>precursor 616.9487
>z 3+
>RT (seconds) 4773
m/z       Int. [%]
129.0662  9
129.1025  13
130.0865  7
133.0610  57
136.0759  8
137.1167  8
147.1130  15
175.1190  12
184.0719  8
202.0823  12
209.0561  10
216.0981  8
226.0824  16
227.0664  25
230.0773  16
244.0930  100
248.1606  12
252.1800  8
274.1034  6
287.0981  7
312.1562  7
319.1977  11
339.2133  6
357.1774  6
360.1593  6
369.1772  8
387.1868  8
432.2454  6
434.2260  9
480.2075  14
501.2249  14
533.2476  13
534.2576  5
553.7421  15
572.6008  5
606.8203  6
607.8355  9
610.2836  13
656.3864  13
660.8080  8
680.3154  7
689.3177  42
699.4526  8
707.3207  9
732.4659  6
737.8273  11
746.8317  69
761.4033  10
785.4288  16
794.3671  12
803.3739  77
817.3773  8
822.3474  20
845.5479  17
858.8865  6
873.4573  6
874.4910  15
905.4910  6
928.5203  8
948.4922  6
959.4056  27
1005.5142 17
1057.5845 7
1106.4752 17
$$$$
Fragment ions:
y_1	147.1130
y_2	248.1606
y_3	319.1977
y_4	434.2260
y_7	707.3207
y_8	822.3474
y_9	959.4056
y_9 2+	480.2075
y_10	1106.4752
y_10 2+	553.7421
y_11 2+	610.2836
y_12 2+	660.8080
y_13 2+	689.3177
y_14 2+	746.8317
y_15 2+	803.3739
b_2	244.0930
b_3	357.1774
y_1-H2O	129.1025
y_1-NH3	130.0865
y_13-H2O 2+	680.3154
y_14-H2O 2+	737.8273
y_15-H2O 2+	794.3671
y_16-NH3 2+	858.8865
b_2-H2O	226.0824
b_2-NH3	227.0664
a_2	216.0981
internal-DGT	274.1034
internal-LDGT	387.1868
Plausible peptides:
1. DQLDGTLFHDSADDATK, probability 0.99
Formula: C77H117N21O32
Precursor mass error: +3.7 ppm
Matched intensity: 60%
Cleavages seen: 13 of 16
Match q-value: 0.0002
Protein match: Zinc finger protein ZPR1 (Zpr1, Q9W379)
Protein positions: 365-381
Protein's organism: Drosophila melanogaster
Measured neutral mass: 1847.824 Da
Stretches of unproven order: D1-Q2, S11-D13
Probably mixed in: FRNDLLNIAR, 2+, precursor 616.35. Ions: y_1 175.1190, b_4 533.2476, y_6 699.4526, b_7 873.4573, y_8 928.5203, b_9 1057.5845

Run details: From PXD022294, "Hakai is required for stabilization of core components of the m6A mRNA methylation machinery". Organism: Drosophila melanogaster. Experimental condition: strain: S2R+; material: cells; silac mix: Hakai knockdown (heavy) vs lacZ control knockdown (light), forward. Proteolytic enzyme: trypsin. Mass spectrometer: Q Exactive Plus. Fragmentation method: HCD.